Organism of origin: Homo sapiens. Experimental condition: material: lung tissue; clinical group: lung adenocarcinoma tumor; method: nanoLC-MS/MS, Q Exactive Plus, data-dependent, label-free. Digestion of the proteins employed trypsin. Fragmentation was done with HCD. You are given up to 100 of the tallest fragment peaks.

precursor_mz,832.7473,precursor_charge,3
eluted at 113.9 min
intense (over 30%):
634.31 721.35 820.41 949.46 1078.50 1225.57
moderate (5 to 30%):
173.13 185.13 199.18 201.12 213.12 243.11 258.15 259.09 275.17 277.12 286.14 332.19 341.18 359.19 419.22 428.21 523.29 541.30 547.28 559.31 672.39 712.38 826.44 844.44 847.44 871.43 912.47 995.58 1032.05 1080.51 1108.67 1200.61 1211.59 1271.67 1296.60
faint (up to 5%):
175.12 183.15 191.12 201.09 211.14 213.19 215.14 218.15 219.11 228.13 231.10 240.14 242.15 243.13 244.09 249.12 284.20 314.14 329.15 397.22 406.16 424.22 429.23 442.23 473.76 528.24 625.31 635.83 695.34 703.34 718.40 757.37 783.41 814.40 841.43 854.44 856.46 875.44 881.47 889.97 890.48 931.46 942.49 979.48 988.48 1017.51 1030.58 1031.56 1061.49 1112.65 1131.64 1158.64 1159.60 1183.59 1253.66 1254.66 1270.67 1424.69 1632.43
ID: SAVTSLLDGLNQAFEEVSSQSGGAK at M+1 [90%]
PTMs: none | Protein match: Nesprin-1 (SYNE1, Q8NF91) | Residues: 6349-6373 | Precursor neutral mass: 2495.220 Da (M+1 peak) | Order not fixed by the main ion series: S1-V3, S5-L6, D8-G9, L10-Q12, A24-K25
Fragment matches:
* 191.12 = int AF-CO
* 201.12 = y2-NH3
* 218.15 = y2
* 219.11 = int AF
* 228.13 = int LN
* 231.10 = int EE-CO
* 240.14 = b3-H2O
* 243.11 = int NQ
* 249.12 = int FE-CO
* 258.15 = b3
* 259.09 = int EE
* 275.17 = y3
* 277.12 = int FE
* 286.14 = int LDG
* 314.14 = int NQA
* 332.19 = y4
* 341.18 = b4-H2O
* 359.19 = b4
* 406.16 = int FEE
* 419.22 = y5
* 428.21 = b5-H2O
* 541.30 = b6-H2O
* 547.28 = y6
* 559.31 = b6
* 634.31 = y7
* 672.39 = b7
* 703.34 = y8-H2O
* 721.35 = y8
* 820.41 = y9
* 826.44 = b9-H2O
* 844.44 = b9
* 949.46 = y10
* 1078.50 = y11
* 1225.57 = y12
* 1270.67 = b13
* 1271.67 = b13 isotope
* 1296.60 = y13